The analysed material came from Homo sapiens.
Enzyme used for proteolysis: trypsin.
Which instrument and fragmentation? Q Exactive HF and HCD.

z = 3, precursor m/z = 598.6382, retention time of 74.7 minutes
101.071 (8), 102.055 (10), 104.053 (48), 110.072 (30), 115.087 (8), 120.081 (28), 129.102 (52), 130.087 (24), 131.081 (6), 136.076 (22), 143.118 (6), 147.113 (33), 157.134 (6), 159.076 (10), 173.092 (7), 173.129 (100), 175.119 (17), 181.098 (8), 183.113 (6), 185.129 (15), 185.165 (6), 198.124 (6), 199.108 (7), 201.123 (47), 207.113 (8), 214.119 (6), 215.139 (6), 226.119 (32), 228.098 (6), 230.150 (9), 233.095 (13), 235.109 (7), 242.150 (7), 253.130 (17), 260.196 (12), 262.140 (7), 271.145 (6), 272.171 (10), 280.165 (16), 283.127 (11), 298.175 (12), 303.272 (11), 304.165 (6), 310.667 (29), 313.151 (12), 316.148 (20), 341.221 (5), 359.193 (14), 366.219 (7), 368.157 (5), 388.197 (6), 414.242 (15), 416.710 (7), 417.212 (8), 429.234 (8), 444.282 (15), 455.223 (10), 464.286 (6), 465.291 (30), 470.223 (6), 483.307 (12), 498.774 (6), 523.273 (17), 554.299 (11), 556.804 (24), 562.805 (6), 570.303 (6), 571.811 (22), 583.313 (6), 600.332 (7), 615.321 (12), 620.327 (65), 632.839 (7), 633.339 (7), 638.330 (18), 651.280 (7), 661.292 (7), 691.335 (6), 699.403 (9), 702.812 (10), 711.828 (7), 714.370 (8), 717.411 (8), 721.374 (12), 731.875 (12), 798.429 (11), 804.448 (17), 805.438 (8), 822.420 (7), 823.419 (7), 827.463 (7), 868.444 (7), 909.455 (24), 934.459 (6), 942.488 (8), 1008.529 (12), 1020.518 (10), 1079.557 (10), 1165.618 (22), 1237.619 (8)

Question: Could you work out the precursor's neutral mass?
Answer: Neutral mass: 1792.893 Da; formula: (m/z − 1.00728) × 3.

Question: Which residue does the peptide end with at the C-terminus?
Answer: Arginine (R)

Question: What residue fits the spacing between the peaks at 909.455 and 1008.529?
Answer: Gap of 99.074 observed, consistent with residue mass 99.068 for valine (V).

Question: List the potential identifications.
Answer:
- LSMPQSAAVSTTPPHNR (0.99)

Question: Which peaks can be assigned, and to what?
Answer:
y1 175.119
y4 523.273
y4^2 262.140
y5 620.327
y5^2 310.667
y6 721.374
y7 822.420
y8 909.455
y9 1008.529
y10 1079.557
y12 1237.619
y14^2 731.875
b2 201.123
b2-18 183.113
a2 173.129
a3 304.165
int(AAV) 242.150
int(PQS) 313.151
int(AVST) 359.193
int(PQSAA) 455.223
imm. Q 101.071
imm. M 104.053
imm. H 110.072

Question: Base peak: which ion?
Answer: The peak at m/z 173.129 belongs to a2, i.e. the first 2 residues (LS), charge 1+, minus CO.